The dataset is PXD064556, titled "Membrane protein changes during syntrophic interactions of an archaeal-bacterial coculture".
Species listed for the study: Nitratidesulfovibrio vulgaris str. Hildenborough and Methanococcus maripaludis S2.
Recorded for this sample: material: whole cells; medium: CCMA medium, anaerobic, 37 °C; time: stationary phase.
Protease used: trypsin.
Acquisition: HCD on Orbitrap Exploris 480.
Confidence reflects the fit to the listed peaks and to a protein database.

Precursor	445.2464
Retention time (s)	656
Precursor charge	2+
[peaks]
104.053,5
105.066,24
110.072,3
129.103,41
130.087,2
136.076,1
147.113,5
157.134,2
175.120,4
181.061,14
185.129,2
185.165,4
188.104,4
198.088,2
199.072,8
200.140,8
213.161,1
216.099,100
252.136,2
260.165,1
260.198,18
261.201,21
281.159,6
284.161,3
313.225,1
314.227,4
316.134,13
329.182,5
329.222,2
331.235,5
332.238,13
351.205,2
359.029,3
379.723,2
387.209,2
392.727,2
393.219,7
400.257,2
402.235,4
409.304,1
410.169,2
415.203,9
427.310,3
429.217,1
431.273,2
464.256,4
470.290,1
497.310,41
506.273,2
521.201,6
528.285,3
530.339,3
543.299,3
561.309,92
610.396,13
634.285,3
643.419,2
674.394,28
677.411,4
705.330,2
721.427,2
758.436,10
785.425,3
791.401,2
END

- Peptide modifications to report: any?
  Yes. Modification entry: oxidation on M6.

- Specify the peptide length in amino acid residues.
  Peptide length = 8 residues.

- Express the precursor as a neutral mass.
  That works out to 888.478 Da: (m/z − 1.00728) × 2.

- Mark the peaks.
  147.113 y_1 +K, 393.219 y_3 +M(ox)V, 464.256 y_4 +A, 561.309 y_5 +P, 281.159 y_5(2+), 674.394 y_6 +I, 216.099 b_2 +SQ, 329.182 b_3 +I, 129.103 y_1-H2O, 130.087 y_1-NH3, 329.222 y_3-CH4SO, 400.257 y_4-CH4SO, 497.310 y_5-CH4SO, 610.396 y_6-CH4SO, 785.425 y_7-NH3, 198.088 b_2-H2O, 199.072 b_2-NH3, 188.104 a_2, 316.134 int. PAM(ox), 415.203 int. PAM(ox)V, 429.217 int. IPAM(ox), 104.053 imm. M

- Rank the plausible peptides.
  SQIPAM(ox)VK
Probability correct: 0.99

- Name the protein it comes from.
  Glycolate oxidase, subunit GlcD (glcD, Q726S9, Nitratidesulfovibrio vulgaris), residues 348 to 355.

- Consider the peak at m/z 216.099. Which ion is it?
  m/z 216.099 corresponds to b_2, i.e. the first 2 residues (SQ), charge 1+.

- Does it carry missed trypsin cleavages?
  The peptide contains none.